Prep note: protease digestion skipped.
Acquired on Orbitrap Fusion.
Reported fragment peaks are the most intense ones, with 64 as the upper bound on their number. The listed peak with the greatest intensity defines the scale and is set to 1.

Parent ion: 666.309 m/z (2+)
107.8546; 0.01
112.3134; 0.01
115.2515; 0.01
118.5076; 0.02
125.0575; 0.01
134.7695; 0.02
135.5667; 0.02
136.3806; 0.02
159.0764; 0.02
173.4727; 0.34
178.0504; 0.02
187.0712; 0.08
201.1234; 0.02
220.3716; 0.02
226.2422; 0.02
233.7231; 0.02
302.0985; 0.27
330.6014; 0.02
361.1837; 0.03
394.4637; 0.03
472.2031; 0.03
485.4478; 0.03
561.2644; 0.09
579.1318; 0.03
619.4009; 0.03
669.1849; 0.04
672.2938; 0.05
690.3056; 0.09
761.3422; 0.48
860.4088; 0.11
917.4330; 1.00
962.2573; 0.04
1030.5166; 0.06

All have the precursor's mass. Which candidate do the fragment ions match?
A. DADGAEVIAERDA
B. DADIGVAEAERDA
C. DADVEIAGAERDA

B, that is, DADIGVAEAERDA. Matches among the b and y ions: 5 for A, 10 for B and 5 for C.

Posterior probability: 99%
Assignments:
159.08,a2
187.07,b2
302.10,b3
361.18,y3
472.20,b5
561.26,y5
672.29,y6-H2O
690.31,y6
761.34,y7
860.41,y8
917.43,y9
1030.52,y10